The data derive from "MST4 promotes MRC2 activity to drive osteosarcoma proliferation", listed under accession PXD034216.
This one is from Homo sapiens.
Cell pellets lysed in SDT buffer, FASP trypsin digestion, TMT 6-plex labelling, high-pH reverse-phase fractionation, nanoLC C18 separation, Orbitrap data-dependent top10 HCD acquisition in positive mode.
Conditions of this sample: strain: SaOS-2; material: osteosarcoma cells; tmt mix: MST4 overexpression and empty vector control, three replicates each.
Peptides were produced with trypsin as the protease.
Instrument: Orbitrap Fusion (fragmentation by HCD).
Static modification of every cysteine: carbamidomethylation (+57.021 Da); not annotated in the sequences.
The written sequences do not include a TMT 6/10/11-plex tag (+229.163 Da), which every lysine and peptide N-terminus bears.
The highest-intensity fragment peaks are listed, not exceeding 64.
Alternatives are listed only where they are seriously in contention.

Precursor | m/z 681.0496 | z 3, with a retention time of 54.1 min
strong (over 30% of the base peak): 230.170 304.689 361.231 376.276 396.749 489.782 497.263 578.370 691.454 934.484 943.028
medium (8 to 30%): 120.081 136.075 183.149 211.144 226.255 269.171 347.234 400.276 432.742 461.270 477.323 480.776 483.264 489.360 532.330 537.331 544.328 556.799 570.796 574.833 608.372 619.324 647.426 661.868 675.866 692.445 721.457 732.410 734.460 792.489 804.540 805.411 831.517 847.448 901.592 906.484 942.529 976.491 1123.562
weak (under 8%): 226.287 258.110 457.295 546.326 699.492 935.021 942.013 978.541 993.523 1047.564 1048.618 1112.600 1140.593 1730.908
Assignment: NLSFNELYPSGTLK - secure
Chemical formula: C88[13C]8H151N19[15N]2O27
Theoretical neutral mass: 2040.1297 Da
Precursor error: -1.4 ppm
Bonds covered: 10 of 13
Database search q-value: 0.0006
Protein match: Protein ELYS (AHCTF1, Q8WYP5)
Species: Homo sapiens
Precursor neutral mass: 2040.127 Da
Order taken from the database: N1-L2, N5-E6, G11-T12
Annotated peaks:
| m/z | ion |
|---|---|
| 230.17 | intact tag |
| 376.28 | y1+ |
| 934.48 | b6+ |
| 136.08 | imm. Y |
| 120.08 | imm. F |
| 675.87 | y10++ |
| 831.52 | y6+ |
| 734.46 | y5+ |
| 906.48 | a6+ |
| 489.36 | y2+ |
| 544.33 | b3+ |
| 647.43 | y4+ |
| 457.30 | b2+ |
| 1047.56 | b7+ |